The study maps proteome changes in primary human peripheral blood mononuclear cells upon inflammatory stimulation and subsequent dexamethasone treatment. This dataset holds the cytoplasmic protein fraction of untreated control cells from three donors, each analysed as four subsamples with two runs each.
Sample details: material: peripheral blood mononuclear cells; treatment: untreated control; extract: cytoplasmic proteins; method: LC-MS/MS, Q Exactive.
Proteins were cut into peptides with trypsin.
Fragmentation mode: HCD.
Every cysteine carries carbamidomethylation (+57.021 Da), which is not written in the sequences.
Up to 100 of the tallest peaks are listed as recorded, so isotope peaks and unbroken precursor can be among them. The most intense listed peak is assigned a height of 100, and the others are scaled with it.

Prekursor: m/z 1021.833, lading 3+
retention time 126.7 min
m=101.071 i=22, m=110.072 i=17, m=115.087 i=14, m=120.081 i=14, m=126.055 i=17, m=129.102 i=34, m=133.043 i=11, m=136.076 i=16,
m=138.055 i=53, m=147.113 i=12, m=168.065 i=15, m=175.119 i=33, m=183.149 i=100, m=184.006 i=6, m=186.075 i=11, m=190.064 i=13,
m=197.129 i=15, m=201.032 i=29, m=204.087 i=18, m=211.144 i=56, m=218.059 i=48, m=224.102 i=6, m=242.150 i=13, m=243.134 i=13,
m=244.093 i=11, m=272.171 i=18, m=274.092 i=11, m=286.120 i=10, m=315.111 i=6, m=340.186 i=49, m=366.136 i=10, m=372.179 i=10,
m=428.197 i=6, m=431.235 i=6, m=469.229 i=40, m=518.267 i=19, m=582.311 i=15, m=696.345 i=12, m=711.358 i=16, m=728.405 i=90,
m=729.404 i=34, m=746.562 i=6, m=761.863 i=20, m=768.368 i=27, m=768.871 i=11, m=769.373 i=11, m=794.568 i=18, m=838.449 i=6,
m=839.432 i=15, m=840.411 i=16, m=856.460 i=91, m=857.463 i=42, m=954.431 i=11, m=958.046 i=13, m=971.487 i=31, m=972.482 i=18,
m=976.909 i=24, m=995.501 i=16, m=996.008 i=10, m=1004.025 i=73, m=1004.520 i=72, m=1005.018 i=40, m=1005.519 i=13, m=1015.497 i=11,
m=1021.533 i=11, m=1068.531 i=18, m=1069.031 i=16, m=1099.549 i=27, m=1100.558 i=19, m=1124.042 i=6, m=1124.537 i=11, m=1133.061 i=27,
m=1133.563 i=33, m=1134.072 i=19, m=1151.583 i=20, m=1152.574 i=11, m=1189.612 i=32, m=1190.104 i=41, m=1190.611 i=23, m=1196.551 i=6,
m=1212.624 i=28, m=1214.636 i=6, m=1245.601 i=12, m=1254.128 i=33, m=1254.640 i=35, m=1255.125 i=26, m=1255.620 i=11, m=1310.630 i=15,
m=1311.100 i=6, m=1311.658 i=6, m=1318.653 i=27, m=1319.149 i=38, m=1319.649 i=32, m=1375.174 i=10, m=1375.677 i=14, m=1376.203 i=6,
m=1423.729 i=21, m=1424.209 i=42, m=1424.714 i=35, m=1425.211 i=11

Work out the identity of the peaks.
175.119 y1+ | 431.235 y4+ | 518.267 y5+ | 728.405 y7+ | 856.460 y8+ | 971.487 y9+ | 1099.549 y10+ | 1212.624 y11+ | 1004.025 y18++ | 1068.531 y19++ | 1133.061 y20++ | 1189.612 y21++ | 1254.128 y22++ | 1318.653 y23++ | 1375.174 y24++ | 1423.729 y25++ | 218.059 b2+ | 315.111 b3+ | 428.197 b4+ | 838.449 y8-H2O+ | 839.432 y8-NH3+ | 840.411 y15-NH3++ | 995.501 y18-NH3++ | 1124.537 y20-NH3++ | 1245.601 y22-NH3++ | 190.064 a2+ | 183.149 internal-PL-CO | 211.144 internal-PL | 242.150 internal-LQ | 243.134 internal-LE | 244.093 internal-QD | 340.186 internal-PLE | 469.229 internal-PLEE | 582.311 internal-PLEEL | 696.345 internal-PRGQQE | 711.358 internal-PLEELE | 101.071 imm. Q | 133.043 imm. C(cam) | 729.404 y7+ isotope | 857.463 y8+ isotope | 972.482 y9+ isotope | 996.008 y18-NH3++ isotope | 1004.520 y18++ isotope | 1005.018 y18++ 2nd isotope | 1005.519 y18++ 3rd isotope | 1069.031 y19++ isotope | 1100.558 y10+ isotope | 1133.563 y20++ isotope | 1134.072 y20++ 2nd isotope | 1190.104 y21++ isotope | 1190.611 y21++ 2nd isotope | 1254.640 y22++ isotope | 1319.149 y23++ isotope | 1319.649 y23++ 2nd isotope | 1375.677 y24++ isotope

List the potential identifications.
GCPLEELEEPRGQQEVLQDQPLSQGAR
Confidence: 99%
Alternatives: none close